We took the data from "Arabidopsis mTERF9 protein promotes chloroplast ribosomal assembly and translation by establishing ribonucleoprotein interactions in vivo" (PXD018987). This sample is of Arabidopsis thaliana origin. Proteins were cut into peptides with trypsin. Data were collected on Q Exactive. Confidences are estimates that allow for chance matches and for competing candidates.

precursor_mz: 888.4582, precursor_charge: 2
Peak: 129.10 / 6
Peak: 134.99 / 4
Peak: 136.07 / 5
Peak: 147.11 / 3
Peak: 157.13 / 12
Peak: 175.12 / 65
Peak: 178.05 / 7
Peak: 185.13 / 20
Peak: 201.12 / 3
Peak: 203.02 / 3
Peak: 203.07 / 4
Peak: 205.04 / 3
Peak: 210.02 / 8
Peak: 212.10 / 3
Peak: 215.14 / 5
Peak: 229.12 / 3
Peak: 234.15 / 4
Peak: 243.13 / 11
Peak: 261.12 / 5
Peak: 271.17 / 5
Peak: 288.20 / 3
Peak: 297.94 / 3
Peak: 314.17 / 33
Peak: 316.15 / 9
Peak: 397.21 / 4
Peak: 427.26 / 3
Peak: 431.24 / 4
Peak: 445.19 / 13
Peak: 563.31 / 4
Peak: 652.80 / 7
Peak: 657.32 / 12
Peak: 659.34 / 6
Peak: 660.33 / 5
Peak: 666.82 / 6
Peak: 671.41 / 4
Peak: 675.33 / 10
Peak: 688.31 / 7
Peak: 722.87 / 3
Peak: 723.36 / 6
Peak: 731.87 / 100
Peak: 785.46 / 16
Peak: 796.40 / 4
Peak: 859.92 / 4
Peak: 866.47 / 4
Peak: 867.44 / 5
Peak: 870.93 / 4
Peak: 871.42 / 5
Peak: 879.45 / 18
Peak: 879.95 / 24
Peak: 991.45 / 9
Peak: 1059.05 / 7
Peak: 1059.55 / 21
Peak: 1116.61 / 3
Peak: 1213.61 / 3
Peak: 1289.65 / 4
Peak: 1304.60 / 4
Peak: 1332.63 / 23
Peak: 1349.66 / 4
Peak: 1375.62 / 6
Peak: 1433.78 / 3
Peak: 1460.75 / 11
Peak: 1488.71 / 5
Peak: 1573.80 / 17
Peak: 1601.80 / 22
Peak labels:
* 731.87 = y14++
* 175.12 = y1
* 314.17 = b3
* 879.95 = p-NH3++
* 1332.63 = y13-NH3
* 1601.80 = b16
* 185.13 = b2
* 879.45 = p-H2O++
* 1573.80 = y15-H2O
* 785.46 = y8
* 157.13 = a2
* 243.13 = int(IE)
* 675.33 = y13++
* 991.45 = b9
* 723.36 = y14-NH3++
* 1375.62 = b14
* 666.82 = y13-NH3++
* 215.14 = int(IE-CO)
* 1488.71 = b15
* 271.17 = y2-NH3
* 1349.66 = y13
* 671.41 = y7
* 1304.60 = b13
* 796.40 = y15++
* 288.20 = y2
* 722.87 = y14-H2O++
* 212.10 = int(PN)
* 427.26 = b4
Matches: {"AIELPNAMENAGAALIR plus a sodium ion in place of a proton (+21.982 Da), site not determined": "90%"}
Measured neutral mass: 1774.902 Da